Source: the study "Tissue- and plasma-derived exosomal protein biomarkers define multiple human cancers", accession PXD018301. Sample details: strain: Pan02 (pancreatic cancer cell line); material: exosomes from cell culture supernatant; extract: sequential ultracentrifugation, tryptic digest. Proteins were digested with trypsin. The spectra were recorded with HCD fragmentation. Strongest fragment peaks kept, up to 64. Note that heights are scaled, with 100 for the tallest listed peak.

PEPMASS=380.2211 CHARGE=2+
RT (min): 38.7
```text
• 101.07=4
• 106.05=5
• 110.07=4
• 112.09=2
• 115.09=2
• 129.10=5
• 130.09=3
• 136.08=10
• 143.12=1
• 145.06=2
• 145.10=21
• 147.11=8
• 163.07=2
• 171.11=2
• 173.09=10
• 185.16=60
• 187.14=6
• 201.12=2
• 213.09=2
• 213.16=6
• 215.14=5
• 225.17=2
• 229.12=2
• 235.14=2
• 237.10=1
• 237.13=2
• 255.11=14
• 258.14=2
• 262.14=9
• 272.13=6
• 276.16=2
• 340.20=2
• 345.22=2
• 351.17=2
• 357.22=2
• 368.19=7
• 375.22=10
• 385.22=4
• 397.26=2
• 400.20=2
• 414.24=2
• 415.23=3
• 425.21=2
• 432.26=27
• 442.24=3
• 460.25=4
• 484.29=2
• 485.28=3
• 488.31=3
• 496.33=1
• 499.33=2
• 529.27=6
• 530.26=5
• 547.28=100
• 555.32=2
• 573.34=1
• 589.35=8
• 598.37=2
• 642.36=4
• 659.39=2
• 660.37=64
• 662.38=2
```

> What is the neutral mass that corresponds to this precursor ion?
Multiplying (m/z − 1.00728) by 2 gives a neutral mass of 758.428 Da.

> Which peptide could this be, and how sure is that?
VIDRLGS, probability 99%

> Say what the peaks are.
106.05 → y1
163.07 → y2
276.16 → y3
432.26 → y4
547.28 → y5
660.37 → y6
213.16 → b2
484.29 → b4
145.06 → y2-H2O
258.14 → y3-H2O
414.24 → y4-H2O
415.23 → y4-NH3
529.27 → y5-H2O
530.26 → y5-NH3
185.16 → a2
143.12 → int LG-CO
171.11 → int LG
201.12 → int ID-CO
229.12 → int ID
272.13 → int DR
385.22 → int IDR
442.24 → int DRLG
112.09 → immonium R-NH3

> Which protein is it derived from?
Prothrombin (F2, P00735, Bos taurus), residues 619 to 625 (other genes whose proteins hold it: 2).

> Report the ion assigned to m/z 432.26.
The ion at m/z 432.26 is y4, corresponding to the last 4 residues (RLGS), charge 1+.

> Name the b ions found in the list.
b2 and b4.